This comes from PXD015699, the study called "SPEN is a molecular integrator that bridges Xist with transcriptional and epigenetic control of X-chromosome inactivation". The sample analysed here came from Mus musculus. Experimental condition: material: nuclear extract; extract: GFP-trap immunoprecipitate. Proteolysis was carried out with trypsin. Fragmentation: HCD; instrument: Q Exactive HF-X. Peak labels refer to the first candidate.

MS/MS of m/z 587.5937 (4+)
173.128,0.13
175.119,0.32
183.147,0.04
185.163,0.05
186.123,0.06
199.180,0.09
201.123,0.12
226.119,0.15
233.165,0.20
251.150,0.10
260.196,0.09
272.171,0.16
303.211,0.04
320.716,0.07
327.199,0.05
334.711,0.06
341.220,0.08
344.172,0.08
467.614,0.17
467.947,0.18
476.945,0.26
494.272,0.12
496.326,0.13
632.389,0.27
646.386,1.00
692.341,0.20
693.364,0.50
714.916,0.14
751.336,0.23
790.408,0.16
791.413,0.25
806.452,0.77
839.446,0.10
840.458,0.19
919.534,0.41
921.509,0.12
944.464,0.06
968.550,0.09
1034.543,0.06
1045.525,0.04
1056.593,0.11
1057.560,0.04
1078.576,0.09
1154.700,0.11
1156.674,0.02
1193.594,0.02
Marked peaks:
y1 175.119
y4 494.272
y6 693.364
y7 806.452
y8 919.534
y9 1056.593
b5²⁺ 334.711
b8²⁺ 496.326
b9 1154.700
b10²⁺ 646.386
b11²⁺ 714.916
b11³⁺ 476.945
internal-HL 251.150
Candidate: RRELLPLIYHHLLQAGYVR
Assignment confidence: 0.99
Chemical formula: C109H175N33O25
Explained intensity: 52%
Bonds covered: 9 of 18
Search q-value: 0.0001
Protein match: Treacle protein (Tcof1, O08784)
Organism: Mus musculus
Residues the ladder does not order: R1-L5, P6-I8, Q14-A15, G16-V18